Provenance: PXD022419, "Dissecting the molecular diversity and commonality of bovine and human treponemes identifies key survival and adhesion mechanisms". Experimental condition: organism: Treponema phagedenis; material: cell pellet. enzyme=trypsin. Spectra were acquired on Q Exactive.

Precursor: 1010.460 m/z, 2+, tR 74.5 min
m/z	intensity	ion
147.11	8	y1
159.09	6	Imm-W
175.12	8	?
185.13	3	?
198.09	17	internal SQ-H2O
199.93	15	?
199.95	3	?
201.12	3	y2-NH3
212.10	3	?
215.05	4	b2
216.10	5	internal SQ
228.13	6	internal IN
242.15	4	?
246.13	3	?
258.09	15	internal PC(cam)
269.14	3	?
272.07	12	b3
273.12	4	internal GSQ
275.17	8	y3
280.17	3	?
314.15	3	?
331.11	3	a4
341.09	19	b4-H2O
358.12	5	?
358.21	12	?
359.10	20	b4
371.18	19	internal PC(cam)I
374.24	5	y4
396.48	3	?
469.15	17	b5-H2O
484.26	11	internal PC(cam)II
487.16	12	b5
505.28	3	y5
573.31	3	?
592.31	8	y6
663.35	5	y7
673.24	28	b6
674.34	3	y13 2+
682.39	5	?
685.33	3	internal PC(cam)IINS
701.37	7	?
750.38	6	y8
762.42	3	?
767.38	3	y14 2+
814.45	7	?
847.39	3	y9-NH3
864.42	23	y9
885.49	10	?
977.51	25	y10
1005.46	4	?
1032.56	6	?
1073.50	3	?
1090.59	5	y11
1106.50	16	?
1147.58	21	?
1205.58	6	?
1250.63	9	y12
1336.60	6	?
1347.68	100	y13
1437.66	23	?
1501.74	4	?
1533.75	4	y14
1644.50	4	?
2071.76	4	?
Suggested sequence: C(pyrocam)AGSQWPC(cam)IINSASMVGAK (fair)
Measured neutral mass: 2018.905 Da